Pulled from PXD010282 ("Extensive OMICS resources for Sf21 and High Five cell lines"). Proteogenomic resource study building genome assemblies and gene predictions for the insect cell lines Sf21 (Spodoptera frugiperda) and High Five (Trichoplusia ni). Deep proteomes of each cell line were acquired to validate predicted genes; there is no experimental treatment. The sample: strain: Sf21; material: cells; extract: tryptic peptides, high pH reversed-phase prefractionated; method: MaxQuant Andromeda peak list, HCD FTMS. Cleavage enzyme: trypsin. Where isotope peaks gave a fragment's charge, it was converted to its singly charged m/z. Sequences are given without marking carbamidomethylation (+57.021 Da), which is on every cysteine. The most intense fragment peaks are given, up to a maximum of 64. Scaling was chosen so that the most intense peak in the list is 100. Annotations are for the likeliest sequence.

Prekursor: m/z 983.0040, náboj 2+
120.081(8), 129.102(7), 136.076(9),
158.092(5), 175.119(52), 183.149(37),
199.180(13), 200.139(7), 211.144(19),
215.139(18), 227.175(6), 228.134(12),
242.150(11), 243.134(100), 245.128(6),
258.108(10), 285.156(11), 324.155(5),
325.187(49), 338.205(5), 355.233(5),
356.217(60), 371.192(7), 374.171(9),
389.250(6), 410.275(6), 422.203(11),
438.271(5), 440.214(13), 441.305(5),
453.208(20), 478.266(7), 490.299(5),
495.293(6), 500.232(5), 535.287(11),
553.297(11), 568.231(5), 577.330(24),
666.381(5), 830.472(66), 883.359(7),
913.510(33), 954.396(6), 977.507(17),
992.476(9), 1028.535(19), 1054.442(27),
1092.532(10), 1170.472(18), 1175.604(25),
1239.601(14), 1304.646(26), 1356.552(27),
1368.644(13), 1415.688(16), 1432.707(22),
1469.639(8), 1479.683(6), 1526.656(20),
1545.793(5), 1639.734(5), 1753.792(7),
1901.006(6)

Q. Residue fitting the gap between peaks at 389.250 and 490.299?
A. The match is threonine (T): gap 101.049, residue mass 101.048.

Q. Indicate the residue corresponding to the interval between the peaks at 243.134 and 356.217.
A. Peak-to-peak difference 113.083; matches leucine or isoleucine (L/I), residue mass 113.084.

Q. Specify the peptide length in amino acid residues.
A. Residue count: 17.

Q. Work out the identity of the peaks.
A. 243.134 b2, 830.472 y8, 356.217 b3, 175.119 y1, 913.510 y9-CH4SO, 1304.646 y12-CH4SO, 1175.604 y11-CH4SO, 577.330 y5, 1432.707 y13-CH4SO, 1028.535 y10-CH4SO, 215.139 a2, 977.507 y9, 1239.601 y11, 1368.644 y12, 1092.532 y10, 120.081 F immonium, 371.192 int(IQE), 1479.683 y13-NH3, 389.250 y3, 158.092 y1-NH3, 338.205 b3-H2O, 355.233 int(LIQ), 1545.793 y14-CH4SO, 490.299 y4

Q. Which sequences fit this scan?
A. IELIQEFDM(+15.99)PGVSTTIR
Reliability: almost certain
Runners-up: none